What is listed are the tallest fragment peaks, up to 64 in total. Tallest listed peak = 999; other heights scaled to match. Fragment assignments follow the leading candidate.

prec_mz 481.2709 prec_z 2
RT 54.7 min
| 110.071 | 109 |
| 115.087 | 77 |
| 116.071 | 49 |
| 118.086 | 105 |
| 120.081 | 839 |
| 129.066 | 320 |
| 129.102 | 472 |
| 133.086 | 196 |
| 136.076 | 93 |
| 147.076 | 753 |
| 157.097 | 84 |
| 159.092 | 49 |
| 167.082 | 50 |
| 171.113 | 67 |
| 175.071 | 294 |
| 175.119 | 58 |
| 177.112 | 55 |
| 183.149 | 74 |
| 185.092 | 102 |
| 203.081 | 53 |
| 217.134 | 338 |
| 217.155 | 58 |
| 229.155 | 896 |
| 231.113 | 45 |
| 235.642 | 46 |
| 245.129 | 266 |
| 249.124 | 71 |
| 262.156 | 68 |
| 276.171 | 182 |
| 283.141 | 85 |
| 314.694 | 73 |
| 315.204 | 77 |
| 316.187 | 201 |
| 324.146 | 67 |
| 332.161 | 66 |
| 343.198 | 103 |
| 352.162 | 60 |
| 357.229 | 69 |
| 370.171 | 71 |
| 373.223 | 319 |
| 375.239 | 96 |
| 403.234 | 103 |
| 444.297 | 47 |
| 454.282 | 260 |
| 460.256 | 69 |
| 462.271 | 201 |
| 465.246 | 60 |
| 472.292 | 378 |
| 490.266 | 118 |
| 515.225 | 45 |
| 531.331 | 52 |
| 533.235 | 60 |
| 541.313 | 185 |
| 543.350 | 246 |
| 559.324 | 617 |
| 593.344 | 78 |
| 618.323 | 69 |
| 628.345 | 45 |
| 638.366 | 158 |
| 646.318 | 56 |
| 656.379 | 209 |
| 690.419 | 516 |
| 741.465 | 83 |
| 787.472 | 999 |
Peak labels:
mz,ion
120.08,immonium F
147.08,a2
157.10,int SP-CO
167.08,int SP-H2O
175.07,b2
185.09,int SP
217.13,int PF-CO
229.16,y2
245.13,int PF
276.17,int FK
315.20,int KVS
316.19,y3
332.16,int SPF
373.22,int PFK
375.24,int FKV
460.26,int SPFK
462.27,int FKVS
472.29,int PFKV
543.35,y5
559.32,int PFKVS
628.35,b6-H2O
656.38,int PFKVSP
690.42,y6
787.47,y7
Likeliest peptide: SSPFKVSPL
How sure: very high, 99%
PTMs: none | Chemical formula: C45H72N10O13 | Calculated mass: 960.5280 Da | Precursor mass error: -0.8 ppm | Matched intensity: 66% | Bonds covered: 5 of 8 | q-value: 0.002 | Protein: Caveolae-associated protein 2 (CAVIN2, O95810) | Protein positions: 287-295 | Organism: Homo sapiens | Precursor neutral mass: 960.527 Da

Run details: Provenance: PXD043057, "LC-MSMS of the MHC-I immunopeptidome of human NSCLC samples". The biological material was derived from Homo sapiens. Sample conditions: material: lung tumor tissue; clinical group: non-small cell lung carcinoma; extract: MHC class I immunoprecipitation (W6/32), eluted peptides. Protease treatment was omitted before the peptides were measured. The instrument used was orbitrap.